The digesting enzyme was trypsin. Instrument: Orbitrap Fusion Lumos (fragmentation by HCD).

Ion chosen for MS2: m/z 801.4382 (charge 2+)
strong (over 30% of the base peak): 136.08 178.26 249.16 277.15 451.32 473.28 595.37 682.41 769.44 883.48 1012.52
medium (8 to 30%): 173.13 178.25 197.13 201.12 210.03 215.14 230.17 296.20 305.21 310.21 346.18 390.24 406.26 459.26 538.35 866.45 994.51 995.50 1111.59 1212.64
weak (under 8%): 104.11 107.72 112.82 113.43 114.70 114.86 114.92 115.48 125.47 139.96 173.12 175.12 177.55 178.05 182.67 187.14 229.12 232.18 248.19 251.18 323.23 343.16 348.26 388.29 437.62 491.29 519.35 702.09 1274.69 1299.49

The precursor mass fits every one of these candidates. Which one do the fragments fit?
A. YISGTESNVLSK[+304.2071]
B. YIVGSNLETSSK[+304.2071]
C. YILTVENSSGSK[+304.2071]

C fits best.

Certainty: almost certain
Matched peaks: 136.08 [imm(Y)], 173.13 [internal-TV-CO], 187.14 [internal-LT-CO], 197.13 [internal-LT-H2O], 201.12 [internal-TV], 215.14 [internal-LT], 229.12 [internal-VE], 249.16 [a2], 277.15 [b2], 305.21 [cleaved tag], 343.16 [internal-VEN], 390.24 [b3], 451.32 [y1], 473.28 [b4-H2O], 491.29 [b4], 538.35 [y2], 595.37 [y3], 682.41 [y4], 769.44 [y5], 866.45 [y6-NH3], 883.48 [y6], 994.51 [y7-H2O], 995.50 [y7-NH3], 1012.52 [y7], 1111.59 [y8], 1212.64 [y9]